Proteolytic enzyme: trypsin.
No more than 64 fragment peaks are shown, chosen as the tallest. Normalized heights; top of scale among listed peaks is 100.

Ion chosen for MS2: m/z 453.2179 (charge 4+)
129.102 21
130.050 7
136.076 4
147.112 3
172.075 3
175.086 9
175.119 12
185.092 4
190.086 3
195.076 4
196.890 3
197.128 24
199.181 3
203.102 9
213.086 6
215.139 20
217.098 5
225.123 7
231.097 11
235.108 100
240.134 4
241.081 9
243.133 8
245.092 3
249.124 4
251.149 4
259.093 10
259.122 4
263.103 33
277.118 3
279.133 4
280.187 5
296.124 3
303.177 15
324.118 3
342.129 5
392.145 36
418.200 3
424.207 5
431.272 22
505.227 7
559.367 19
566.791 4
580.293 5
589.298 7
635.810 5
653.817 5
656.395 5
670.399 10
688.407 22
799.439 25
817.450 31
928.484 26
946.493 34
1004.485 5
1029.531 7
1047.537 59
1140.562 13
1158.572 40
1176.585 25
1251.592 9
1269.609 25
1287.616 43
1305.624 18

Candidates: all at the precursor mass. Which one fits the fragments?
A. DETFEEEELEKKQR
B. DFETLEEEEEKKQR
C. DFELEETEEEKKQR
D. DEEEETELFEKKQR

Answer: C

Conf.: 0.99
Annotation: 175.119 y1 +R, 303.177 y2 +Q, 431.272 y3 +K, 559.367 y4 +K, 280.187 y4++, 688.407 y5 +E, 817.450 y6 +E, 946.493 y7 +E, 1047.537 y8 +T, 1176.585 y9 +E, 1305.624 y10 +E, 263.103 b2 +DF, 392.145 b3 +E, 505.227 b4 +L, 670.399 y5-H2O, 799.439 y6-H2O, 928.484 y7-H2O, 1029.531 y8-H2O, 1158.572 y9-H2O, 1287.616 y10-H2O, 245.092 b2-H2O, 235.108 a2, 203.102 int. ET-CO, 213.086 int. ET-H2O, 215.139 int. EL-CO, 225.123 int. EL-H2O, 231.097 int. ET, 241.081 int. EE-H2O, 243.133 int. EL, 249.124 int. FE-CO, 259.093 int. EE, 277.118 int. FE